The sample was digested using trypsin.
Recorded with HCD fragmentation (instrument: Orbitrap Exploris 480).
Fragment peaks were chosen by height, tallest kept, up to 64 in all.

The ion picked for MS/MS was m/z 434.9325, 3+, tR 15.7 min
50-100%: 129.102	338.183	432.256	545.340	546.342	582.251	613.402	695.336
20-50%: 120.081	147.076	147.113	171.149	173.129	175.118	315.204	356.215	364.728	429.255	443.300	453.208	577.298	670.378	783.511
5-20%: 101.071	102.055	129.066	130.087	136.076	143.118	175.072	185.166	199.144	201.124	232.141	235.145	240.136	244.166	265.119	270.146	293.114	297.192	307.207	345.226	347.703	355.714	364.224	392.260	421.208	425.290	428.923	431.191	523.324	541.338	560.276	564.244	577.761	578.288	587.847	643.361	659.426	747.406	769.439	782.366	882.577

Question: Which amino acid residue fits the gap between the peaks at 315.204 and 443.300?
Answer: The spacing comes out at 128.096. That corresponds to lysine (K), residue mass 128.095.

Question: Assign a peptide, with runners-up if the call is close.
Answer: KEYVGLGIKPAK 0.99

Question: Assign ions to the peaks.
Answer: 102.055 imm. E, 129.102 y(1)-H2O, 130.087 y(1)-NH3, 136.076 imm. Y, 147.113 y(1), 201.124 y(2)-NH3, 240.136 b(2)-H2O, 297.192 y(3)-H2O, 307.207 y(6)²⁺, 315.204 y(3), 392.260 y(8)²⁺, 421.208 b(3), 425.290 y(4)-H2O, 428.923 precursor-H2O³⁺, 429.255 precursor-NH3³⁺, 443.300 y(4), 523.324 y(10)²⁺, 560.276 b(5)-NH3, 577.298 b(5), 587.847 y(11)²⁺, 613.402 y(6), 747.406 b(7), 783.511 y(8), 882.577 y(9)
Another precursor seems to contribute: SSLEDYR, charge 2, m/z 435.20; its peaks: 175.072 b(2), 175.118 y(1), 338.183 y(2), 453.208 y(3), 582.251 y(4), 695.336 y(5), 782.366 y(6)